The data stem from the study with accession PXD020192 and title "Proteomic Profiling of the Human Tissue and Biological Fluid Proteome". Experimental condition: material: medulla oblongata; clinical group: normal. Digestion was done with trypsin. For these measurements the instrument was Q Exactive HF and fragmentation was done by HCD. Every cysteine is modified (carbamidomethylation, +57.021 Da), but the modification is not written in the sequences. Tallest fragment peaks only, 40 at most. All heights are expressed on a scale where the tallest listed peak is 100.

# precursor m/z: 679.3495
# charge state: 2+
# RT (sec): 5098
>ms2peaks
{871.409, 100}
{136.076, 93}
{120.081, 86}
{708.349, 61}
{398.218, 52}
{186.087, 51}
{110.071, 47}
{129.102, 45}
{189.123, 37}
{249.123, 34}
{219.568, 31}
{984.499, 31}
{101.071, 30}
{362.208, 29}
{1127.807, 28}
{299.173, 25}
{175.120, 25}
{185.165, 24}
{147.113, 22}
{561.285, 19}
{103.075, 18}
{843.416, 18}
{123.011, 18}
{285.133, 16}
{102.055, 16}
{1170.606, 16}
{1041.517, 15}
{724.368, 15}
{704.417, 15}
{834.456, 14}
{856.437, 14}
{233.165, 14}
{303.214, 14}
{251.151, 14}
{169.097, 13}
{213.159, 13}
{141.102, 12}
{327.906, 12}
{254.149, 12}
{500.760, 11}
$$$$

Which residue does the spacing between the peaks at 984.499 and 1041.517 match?
The difference is 57.018, which corresponds to glycine (G), residue mass 57.021.

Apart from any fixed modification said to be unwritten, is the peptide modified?
No, none to report.

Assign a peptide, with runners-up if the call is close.
HFIYFYLGQVA, 99%

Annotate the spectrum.
ion	m/z
immonium Q	101.071
immonium H	110.071
immonium F	120.081
immonium Y	136.076
internal GQ	186.087
y2	189.123
b2	285.133
y3-H2O	299.173
b3	398.218
b4	561.285
b5	708.349
a6	843.416
b6	871.409
b7	984.499
b8	1041.517